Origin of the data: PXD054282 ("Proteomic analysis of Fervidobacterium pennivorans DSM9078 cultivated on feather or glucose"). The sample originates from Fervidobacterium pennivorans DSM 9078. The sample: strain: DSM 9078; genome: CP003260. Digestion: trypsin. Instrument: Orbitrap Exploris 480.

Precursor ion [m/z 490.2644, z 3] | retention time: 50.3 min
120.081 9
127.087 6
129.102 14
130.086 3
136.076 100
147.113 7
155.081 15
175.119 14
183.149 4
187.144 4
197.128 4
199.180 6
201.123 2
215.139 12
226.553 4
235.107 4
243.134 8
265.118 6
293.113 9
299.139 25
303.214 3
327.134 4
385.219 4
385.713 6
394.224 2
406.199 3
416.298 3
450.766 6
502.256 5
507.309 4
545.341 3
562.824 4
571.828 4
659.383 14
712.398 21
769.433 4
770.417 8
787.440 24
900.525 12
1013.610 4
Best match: YYELIQNEIKR, probability 0.99
Modified residues: none; Monoisotopic mass: 1467.7722 Da; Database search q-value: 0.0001; Protein's organism: Fervidobacterium pennivorans; Neutral mass: 1467.771 Da; Residues the ladder does not order: none
What each peak is:
120.081 9 ?
127.087 6 ?
129.102 14 ?
130.086 3 ?
136.076 100 immonium Y
147.113 7 ?
155.081 15 ?
175.119 14 y1
183.149 4 ?
187.144 4 ?
197.128 4 ?
199.180 6 ?
201.123 2 ?
215.139 12 internal-EL-CO
226.553 4 ?
235.107 4 ?
243.134 8 internal-EL
265.118 6 internal-YE-CO
293.113 9 internal-YE
299.139 25 a2
303.214 3 y2
327.134 4 b2
385.219 4 y6-H2O²⁺
385.713 6 y6-NH3²⁺
394.224 2 y6²⁺
406.199 3 internal-YEL
416.298 3 y3
450.766 6 y7²⁺
502.256 5 ?
507.309 4 y8²⁺
545.341 3 y4
562.824 4 y9-H2O²⁺
571.828 4 y9²⁺
659.383 14 y5
712.398 21 ?
769.433 4 y6-H2O
770.417 8 y6-NH3
787.440 24 y6
900.525 12 y7
1013.610 4 y8